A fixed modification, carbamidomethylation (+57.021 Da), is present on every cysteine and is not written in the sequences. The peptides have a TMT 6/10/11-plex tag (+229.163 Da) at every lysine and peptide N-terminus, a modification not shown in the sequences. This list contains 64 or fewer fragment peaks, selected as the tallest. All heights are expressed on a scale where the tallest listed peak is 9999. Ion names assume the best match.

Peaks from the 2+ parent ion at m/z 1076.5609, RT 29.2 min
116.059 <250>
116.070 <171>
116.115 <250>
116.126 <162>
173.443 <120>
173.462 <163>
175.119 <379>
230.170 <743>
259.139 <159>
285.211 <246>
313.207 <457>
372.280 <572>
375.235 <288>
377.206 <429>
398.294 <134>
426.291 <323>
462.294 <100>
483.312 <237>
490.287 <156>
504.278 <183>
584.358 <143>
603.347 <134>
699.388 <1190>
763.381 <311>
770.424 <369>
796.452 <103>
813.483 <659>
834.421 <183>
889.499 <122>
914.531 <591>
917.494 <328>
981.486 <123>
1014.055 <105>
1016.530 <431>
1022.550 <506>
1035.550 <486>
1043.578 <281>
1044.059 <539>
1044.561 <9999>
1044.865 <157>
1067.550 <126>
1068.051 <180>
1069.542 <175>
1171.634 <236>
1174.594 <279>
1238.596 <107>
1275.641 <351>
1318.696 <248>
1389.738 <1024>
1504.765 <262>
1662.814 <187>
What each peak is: 175.119 is y1 | 375.235 is y3 | 504.278 is y4 | 603.347 is y5 | 813.483 is y7 | 914.531 is y8 | 1043.578 is y9 | 1171.634 is y10 | 1318.696 is y11 | 1389.738 is y12 | 1504.765 is y13 | 377.206 is b1 | 490.287 is b2 | 763.381 is b5 | 834.421 is b6 | 981.486 is b7 | 1238.596 is b9 | 259.139 is y2-NH3 | 796.452 is y7-NH3 | 426.291 is b2-CH4SO | 483.312 is b3-CH4SO | 584.358 is b4-CH4SO | 699.388 is b5-CH4SO | 770.424 is b6-CH4SO | 917.494 is b7-CH4SO | 1174.594 is b9-CH4SO | 1275.641 is b10-CH4SO | 462.294 is a2 | 1044.561 is prec-CH4SO(2+) | 1067.550 is prec-H2O(2+) | 1068.051 is prec-NH3(2+) | 230.170 is cleaved tag
Interpretation: M(+15.99)IGTDAFQETPIVEVTR (0.99)
Modifications: oxidation on M1
Formula: C91[13C]4H155N22[15N]O31S
Calculated monoisotopic mass: 2151.1085 Da
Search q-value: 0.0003
Observed mass: 2151.107 Da
Stretches of unproven order: G3-T4, P11-I12, V15-T16

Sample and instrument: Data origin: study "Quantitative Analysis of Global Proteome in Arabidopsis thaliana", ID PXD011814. Species: Arabidopsis thaliana. Conditions of this sample: material: seedling. The protease here was trypsin. Mass spectrometer Q Exactive, fragmentation HCD.